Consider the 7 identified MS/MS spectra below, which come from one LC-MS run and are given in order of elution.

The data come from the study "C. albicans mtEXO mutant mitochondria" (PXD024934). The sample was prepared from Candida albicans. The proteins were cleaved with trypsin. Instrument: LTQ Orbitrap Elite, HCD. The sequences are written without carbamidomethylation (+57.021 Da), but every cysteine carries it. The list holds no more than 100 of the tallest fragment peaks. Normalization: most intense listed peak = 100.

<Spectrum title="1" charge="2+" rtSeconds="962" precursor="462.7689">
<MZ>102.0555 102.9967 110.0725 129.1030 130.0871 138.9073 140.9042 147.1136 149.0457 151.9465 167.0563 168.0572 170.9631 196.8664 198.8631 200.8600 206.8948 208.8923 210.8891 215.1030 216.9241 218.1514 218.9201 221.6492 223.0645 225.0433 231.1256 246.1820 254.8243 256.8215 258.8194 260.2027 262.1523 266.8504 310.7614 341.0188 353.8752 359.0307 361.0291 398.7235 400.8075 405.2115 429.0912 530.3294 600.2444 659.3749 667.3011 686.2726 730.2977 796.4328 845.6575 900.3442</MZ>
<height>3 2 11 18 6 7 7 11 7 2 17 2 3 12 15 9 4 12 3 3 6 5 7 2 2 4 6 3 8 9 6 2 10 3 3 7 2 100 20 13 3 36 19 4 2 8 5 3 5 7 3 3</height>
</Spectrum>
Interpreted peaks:
* 102.0555 = immonium E
* 110.0725 = immonium H
* 129.1030 = y1-H2O
* 130.0871 = y1-NH3
* 147.1136 = y1
* 398.7235 = y7++
* 530.3294 = y5
* 659.3749 = y6
* 796.4328 = y7
Assignment: KHEAAQLK (prob. 90%)
Mods: none | Elemental formula: C40H69N13O12 | Intensity explained: 17% | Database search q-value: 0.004 | Protein: ATPase inhibitor, mitochondrial (CAALFM_C104360CA, A0A1D8PD97)

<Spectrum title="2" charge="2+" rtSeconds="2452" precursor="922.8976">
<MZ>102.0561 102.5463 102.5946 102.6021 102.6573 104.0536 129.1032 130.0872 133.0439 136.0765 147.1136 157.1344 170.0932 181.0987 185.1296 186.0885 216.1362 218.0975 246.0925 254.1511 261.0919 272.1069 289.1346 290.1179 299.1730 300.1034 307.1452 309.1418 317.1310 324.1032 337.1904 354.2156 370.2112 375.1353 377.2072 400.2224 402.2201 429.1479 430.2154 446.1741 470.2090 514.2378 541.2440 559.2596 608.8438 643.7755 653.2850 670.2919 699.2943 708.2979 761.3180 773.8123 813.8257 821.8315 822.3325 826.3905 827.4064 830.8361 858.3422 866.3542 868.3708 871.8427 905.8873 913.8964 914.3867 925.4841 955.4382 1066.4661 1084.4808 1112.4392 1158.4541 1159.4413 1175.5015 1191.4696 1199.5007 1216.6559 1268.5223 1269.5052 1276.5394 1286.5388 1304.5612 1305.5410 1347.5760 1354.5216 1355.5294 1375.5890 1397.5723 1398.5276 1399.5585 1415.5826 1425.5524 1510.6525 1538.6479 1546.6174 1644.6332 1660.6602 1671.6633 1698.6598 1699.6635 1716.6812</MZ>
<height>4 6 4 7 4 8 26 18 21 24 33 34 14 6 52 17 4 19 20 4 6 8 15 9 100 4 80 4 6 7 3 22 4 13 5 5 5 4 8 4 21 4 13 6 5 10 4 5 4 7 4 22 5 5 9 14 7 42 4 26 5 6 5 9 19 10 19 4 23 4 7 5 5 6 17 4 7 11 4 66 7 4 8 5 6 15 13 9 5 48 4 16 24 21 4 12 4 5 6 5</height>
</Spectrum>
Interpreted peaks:
* 102.0561 = immonium E
* 104.0536 = immonium M
* 129.1032 = y1-H2O
* 130.0872 = y1-NH3
* 133.0439 = immonium C(cam)
* 136.0765 = immonium Y
* 147.1136 = y1
* 157.1344 = a2
* 185.1296 = b2
* 186.0885 = internal-AN
* 218.0975 = internal-NM-CO
* 246.0925 = internal-NM
* 261.0919 = internal-ME
* 289.1346 = y2-H2O
* 290.1179 = y2-NH3
* 299.1730 = b3
* 307.1452 = y2
* 317.1310 = internal-ANM
* 324.1032 = internal-YC
* 375.1353 = internal-NME
* 402.2201 = a4
* 430.2154 = b4
* 446.1741 = internal-ANME
* 470.2090 = y3
* 541.2440 = y4
* 559.2596 = b5
* 643.7755 = y10++
* 670.2919 = y5
* 699.2943 = y11-H2O++
* 708.2979 = y11++
* 761.3180 = b7
* 773.8123 = y12++
* 821.8315 = y13-H2O++
* 822.3325 = y13-NH3++
* 826.3905 = y6
* 830.8361 = y13++
* 866.3542 = y14++
* 913.8964 = precursor-H2O++
* 914.3867 = precursor-NH3++
* 955.4382 = y7
* 1066.4661 = y8-H2O
* 1084.4808 = y8
* 1175.5015 = b10
* 1199.5007 = y9
* 1268.5223 = y10-H2O
* 1269.5052 = y10-NH3
* 1286.5388 = y10
* 1304.5612 = b11
* 1375.5890 = b12
* 1397.5723 = y11-H2O
* 1415.5826 = y11
* 1510.6525 = a13
* 1538.6479 = b13
* 1546.6174 = y12
* 1660.6602 = y13
* 1698.6598 = b14
* 1699.6635 = b14 13C
Assignment: LANMESDEEREAYCK (prob. 99%)
Mods: only the fixed ones | Elemental formula: C74H117N21O30S2 | Intensity explained: 81% | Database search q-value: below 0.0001 | Protein: Obg-like ATPase 1 (YBN5, A0A1D8PDE8)

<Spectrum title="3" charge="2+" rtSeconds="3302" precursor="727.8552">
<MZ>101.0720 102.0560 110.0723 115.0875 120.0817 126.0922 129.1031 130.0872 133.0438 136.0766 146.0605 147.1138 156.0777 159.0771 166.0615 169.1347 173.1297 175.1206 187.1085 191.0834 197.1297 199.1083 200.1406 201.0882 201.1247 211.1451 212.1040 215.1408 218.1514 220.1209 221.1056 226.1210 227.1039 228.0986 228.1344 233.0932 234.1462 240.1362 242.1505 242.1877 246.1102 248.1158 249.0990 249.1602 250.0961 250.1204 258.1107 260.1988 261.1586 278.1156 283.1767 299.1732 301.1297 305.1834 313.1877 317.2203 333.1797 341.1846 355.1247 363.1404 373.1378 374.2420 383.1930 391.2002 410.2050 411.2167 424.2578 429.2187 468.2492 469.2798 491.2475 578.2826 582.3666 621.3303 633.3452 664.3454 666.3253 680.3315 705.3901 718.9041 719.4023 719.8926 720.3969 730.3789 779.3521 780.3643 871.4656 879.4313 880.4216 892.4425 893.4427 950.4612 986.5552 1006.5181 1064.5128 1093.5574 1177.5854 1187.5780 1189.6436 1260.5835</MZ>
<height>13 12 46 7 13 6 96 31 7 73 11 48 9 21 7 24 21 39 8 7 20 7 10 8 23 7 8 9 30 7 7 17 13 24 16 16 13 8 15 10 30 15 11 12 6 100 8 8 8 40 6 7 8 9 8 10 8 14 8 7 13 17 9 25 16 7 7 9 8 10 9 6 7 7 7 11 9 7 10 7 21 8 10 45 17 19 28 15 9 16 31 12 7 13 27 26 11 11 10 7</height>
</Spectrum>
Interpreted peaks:
* 102.0560 = immonium E
* 129.1031 = y1-H2O
* 130.0872 = y1-NH3
* 133.0438 = immonium C(cam)
* 136.0766 = immonium Y
* 147.1138 = y1
* 200.1406 = y2-H2O
* 201.1247 = y2-NH3
* 218.1514 = y2
* 250.1204 = a2
* 278.1156 = b2
* 299.1732 = internal-LNA
* 317.2203 = y3
* 391.2002 = b3
* 719.4023 = y7
* 879.4313 = y8
* 950.4612 = y9
* 1064.5128 = y10
* 1177.5854 = y11
Assignment: NYLNACTTAEVAK (prob. 99%)
Mods: only the fixed ones | Elemental formula: C61H99N17O22S | Intensity explained: 37% | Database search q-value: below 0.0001 | Protein: Mannan endo-1,6-alpha-mannosidase (CAALFM_C302140CA, A0A1D8PJF0)

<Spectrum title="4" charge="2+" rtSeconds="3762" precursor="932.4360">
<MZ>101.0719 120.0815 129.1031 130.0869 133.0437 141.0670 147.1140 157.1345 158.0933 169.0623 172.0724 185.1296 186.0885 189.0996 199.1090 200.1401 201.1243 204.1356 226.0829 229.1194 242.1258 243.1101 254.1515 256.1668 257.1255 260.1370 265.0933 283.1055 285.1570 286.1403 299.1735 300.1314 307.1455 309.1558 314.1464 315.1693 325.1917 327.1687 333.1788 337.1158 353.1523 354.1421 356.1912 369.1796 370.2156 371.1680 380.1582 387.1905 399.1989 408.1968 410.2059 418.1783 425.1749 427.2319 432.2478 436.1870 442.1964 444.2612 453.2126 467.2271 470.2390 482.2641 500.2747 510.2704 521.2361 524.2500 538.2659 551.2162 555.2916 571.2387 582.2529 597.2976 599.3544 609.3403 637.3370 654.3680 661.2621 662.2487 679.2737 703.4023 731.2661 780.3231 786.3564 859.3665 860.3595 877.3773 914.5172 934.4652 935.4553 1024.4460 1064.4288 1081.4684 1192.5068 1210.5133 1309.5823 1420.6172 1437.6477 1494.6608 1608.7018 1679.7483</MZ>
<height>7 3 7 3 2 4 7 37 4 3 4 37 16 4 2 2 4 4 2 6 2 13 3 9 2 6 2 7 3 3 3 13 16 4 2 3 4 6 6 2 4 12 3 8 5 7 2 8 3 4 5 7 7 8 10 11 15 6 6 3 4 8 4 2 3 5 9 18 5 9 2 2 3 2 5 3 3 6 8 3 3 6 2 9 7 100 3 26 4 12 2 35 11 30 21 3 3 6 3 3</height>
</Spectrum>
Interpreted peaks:
* 101.0719 = immonium Q
* 120.0815 = immonium F
* 129.1031 = y1-H2O
* 130.0869 = y1-NH3
* 133.0437 = immonium C(cam)
* 147.1140 = y1
* 157.1345 = a2
* 158.0933 = internal-AN-CO
* 172.0724 = internal-NG
* 185.1296 = b2
* 186.0885 = internal-AN
* 199.1090 = internal-PT
* 201.1243 = internal-VE-CO
* 229.1194 = internal-VE
* 243.1101 = internal-ANG
* 256.1668 = b3
* 285.1570 = internal-GQV
* 286.1403 = internal-VEG
* 299.1735 = internal-IAN
* 300.1314 = internal-NGQ
* 307.1455 = y2
* 309.1558 = internal-PTQ-H2O
* 327.1687 = internal-PTQ
* 371.1680 = internal-ANGQ
* 399.1989 = internal-NGQV
* 410.2059 = b5-NH3
* 418.1783 = y3-H2O
* 427.2319 = b5
* 436.1870 = y3
* 442.1964 = internal-PTQD
* 538.2659 = b6-NH3
* 551.2162 = y4
* 555.2916 = b6
* 571.2387 = internal-PTQDE
* 637.3370 = b7-NH3
* 661.2621 = y5-H2O
* 662.2487 = y5-NH3
* 679.2737 = y5
* 731.2661 = internal-PTQDEC
* 780.3231 = y6
* 859.3665 = y7-H2O
* 877.3773 = y7
* 1024.4460 = y8
* 1081.4684 = y9
* 1192.5068 = y10-H2O
* 1210.5133 = y10
* 1309.5823 = y11
* 1420.6172 = y12-NH3
* 1437.6477 = y12
* 1494.6608 = y13
* 1608.7018 = y14
* 1679.7483 = y15
Assignment: AIANGQVEGFPTQDECK (prob. 99%)
Mods: only the fixed ones | Elemental formula: C78H122N22O29S | Intensity explained: 72% | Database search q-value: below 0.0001 | Protein: Elongation factor 3 (CEF3, P25997)

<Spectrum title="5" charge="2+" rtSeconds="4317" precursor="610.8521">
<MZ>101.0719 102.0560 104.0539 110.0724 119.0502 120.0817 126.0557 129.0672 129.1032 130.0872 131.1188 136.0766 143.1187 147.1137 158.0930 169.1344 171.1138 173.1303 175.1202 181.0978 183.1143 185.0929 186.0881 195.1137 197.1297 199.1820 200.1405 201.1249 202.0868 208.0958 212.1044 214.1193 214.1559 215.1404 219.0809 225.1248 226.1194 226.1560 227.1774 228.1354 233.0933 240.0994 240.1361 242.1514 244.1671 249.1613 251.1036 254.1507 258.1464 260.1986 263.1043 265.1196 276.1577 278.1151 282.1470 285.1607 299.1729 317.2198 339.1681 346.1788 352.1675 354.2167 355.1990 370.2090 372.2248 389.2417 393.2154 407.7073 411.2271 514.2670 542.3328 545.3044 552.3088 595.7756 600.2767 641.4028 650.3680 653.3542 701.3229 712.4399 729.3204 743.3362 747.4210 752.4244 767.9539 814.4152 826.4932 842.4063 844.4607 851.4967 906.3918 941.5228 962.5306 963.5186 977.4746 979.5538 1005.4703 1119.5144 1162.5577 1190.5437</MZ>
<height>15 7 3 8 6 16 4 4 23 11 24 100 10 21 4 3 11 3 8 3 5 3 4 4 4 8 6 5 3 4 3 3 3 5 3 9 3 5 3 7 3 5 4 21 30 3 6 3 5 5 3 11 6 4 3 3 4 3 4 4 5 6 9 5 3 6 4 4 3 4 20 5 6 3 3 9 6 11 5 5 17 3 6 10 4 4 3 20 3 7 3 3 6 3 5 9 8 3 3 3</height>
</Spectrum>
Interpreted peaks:
* 101.0719 = immonium Q
* 102.0560 = immonium E
* 129.1032 = y1-H2O
* 130.0872 = y1-NH3
* 136.0766 = immonium Y
* 147.1137 = y1
* 214.1559 = a2
* 225.1248 = b2-NH3
* 242.1514 = b2
* 258.1464 = y2-H2O
* 276.1577 = y2
* 370.2090 = b3
* 389.2417 = y3
* 545.3044 = y9-H2O++
* 552.3088 = y4
* 653.3542 = y5
* 752.4244 = y6
* 851.4967 = y7
* 962.5306 = y8-NH3
* 979.5538 = y8
Assignment: LQQVVTYLEK (prob. 99%)
Mods: none | Elemental formula: C56H93N13O17 | Intensity explained: 39% | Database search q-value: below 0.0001 | Protein: dynamin GTPase (MGM1, Q5AFB7)
Another precursor seems to contribute: VNDRDELYNAVGIQPK, charge 3, m/z 610.99; its peaks: b2 214.1193, y2 244.1671, y3 372.2248, y5 542.3328, b5 600.2767, y6 641.4028, y7 712.4399, b6 729.3204, b7 842.4063, b8 1005.4703, b9 1119.5144, b10 1190.5437

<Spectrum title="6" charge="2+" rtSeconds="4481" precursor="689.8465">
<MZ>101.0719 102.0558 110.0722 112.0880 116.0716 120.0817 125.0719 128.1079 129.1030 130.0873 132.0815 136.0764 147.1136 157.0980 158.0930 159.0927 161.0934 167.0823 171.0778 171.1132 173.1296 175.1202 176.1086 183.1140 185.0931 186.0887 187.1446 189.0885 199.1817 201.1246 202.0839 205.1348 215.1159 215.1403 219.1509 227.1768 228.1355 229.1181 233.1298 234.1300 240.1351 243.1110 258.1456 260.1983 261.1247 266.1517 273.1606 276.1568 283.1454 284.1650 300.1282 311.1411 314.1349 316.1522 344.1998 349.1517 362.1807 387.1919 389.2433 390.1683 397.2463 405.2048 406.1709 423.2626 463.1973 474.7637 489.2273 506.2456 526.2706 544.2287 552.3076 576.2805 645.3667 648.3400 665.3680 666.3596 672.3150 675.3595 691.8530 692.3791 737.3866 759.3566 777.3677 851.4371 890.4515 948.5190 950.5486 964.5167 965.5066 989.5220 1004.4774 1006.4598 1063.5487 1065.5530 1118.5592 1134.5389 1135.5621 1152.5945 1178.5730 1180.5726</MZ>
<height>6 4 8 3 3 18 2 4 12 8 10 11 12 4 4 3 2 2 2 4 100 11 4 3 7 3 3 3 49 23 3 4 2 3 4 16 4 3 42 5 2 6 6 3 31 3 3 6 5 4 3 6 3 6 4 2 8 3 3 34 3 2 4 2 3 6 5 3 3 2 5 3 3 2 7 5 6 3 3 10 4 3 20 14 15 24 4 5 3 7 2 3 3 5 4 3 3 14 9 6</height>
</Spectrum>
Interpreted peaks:
* 101.0719 = immonium Q
* 129.1030 = y1-H2O
* 130.0873 = y1-NH3
* 136.0764 = immonium Y
* 147.1136 = y1
* 173.1296 = a2
* 183.1140 = b2-H2O
* 201.1246 = b2
* 260.1983 = y2
* 316.1522 = b3
* 423.2626 = y3
* 474.7637 = y8++
* 648.3400 = y5-NH3
* 665.3680 = y5
* 948.5190 = y8
* 1063.5487 = y9
* 1178.5730 = y10
Assignment: SIDDPSVNQYLK (prob. 99%)
Mods: none | Elemental formula: C60H95N15O22 | Intensity explained: 30% | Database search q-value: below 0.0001 | Protein: Hsp70 family chaperone (LHS1, A0A1D8PGU0)
Another precursor seems to contribute: LISTINANYIEK, charge 2, m/z 689.89; its peaks: b2 227.1768, y2 276.1568, y3 389.2433, y4 552.3076, y6 737.3866, y8 964.5167, y10 1152.5945

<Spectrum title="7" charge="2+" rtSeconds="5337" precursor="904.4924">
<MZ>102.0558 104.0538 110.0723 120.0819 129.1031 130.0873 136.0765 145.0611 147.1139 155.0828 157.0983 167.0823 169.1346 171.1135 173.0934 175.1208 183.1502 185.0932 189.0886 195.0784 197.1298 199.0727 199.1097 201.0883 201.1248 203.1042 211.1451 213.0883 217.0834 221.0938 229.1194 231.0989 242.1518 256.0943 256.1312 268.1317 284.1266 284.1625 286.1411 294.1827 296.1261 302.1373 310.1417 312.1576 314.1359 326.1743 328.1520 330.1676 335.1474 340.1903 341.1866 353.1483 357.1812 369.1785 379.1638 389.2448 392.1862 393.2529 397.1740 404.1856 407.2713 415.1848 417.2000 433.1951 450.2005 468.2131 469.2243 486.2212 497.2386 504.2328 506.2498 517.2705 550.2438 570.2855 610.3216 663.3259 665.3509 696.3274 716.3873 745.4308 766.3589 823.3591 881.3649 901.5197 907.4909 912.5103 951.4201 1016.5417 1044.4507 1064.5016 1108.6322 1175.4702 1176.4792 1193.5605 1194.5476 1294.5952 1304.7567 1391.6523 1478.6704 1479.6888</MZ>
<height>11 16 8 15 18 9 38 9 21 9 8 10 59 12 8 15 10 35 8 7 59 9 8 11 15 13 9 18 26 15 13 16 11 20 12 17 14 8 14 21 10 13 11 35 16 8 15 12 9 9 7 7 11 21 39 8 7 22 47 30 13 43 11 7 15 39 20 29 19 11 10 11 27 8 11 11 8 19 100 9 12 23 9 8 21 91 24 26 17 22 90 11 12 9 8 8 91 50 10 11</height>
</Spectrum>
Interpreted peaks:
* 102.0558 = a1
* 129.1031 = y1-H2O
* 130.0873 = y1-NH3
* 147.1139 = y1
* 203.1042 = a2
* 213.0883 = b2-H2O
* 231.0989 = b2
* 294.1827 = internal-PVP
* 314.1359 = b3-H2O
* 340.1903 = internal-PIE
* 393.2529 = internal-PVPV
* 407.2713 = internal-PVPI
* 415.1848 = b4-H2O
* 433.1951 = b4
* 486.2212 = b5-H2O
* 504.2328 = b5
* 506.2498 = y4
* 665.3509 = internal-PVPIEE
* 716.3873 = y6
* 912.5103 = y8
* 1108.6322 = y10
* 1304.7567 = y12
Assignment: ETTTAPVPVPVPIEETK (prob. 99%)
Mods: none | Elemental formula: C81H134N18O28 | Intensity explained: 34% | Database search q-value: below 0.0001 | Protein: Mdg1p (MDG1, A0A1D8PFV7)
Another precursor seems to contribute: DTLSPTELQCISQCR, charge 2, m/z 904.42; its peaks: y1 175.1208, b2 217.0834, b3 330.1676, b4 417.2000, y4 550.2438, y5 663.3259, y6 823.3591, y7 951.4201, y8 1064.5016, y10 1294.5952, y11 1391.6523